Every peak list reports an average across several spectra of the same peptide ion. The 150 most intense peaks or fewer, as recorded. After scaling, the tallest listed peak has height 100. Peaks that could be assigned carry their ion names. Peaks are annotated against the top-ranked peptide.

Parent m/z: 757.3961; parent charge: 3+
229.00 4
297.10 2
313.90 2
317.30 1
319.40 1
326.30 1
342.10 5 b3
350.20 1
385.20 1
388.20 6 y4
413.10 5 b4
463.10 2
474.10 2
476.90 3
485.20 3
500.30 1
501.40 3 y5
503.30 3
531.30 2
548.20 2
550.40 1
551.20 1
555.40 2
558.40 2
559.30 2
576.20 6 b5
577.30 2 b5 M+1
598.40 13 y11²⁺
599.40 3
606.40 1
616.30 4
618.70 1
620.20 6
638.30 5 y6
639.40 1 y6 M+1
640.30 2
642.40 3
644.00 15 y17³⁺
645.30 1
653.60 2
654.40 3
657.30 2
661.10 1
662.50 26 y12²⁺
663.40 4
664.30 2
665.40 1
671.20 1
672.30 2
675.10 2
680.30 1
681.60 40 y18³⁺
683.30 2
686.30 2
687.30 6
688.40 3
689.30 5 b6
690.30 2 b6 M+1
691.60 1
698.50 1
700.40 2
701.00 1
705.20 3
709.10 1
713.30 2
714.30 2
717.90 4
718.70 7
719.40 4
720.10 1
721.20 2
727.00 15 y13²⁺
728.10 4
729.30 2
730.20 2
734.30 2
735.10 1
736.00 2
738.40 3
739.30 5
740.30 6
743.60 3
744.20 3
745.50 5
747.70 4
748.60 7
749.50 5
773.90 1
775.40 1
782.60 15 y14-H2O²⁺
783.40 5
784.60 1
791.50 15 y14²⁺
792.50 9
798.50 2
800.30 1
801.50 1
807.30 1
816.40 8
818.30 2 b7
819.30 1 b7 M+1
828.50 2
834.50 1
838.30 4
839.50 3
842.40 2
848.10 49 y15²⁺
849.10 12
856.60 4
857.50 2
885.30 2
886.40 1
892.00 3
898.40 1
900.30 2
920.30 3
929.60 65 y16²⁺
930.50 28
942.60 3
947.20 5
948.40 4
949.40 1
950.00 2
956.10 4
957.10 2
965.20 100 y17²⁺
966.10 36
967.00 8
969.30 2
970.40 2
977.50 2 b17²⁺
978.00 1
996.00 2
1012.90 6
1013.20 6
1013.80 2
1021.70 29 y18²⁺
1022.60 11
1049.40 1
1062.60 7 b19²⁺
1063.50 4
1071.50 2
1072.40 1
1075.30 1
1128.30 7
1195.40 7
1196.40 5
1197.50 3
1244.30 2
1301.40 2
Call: DLIAYLEEKPEMAEHLAAVK
Est. probability: 0.99
Modifications: none
Molecular formula: C102H164N24O32S
Intensity explained: 51%
Backbone bonds with an ion: 13 of 19
Protein: Orotate phosphoribosyltransferase (pyrE, P0A7E3)
Taxon: Escherichia coli
Order not fixed by the main ion series: D1-L2, P10-E14, A18-V19

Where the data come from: Sample origin: Escherichia coli. Fragmentation by CID. Expect fragment mass errors of up to 0.5 m/z.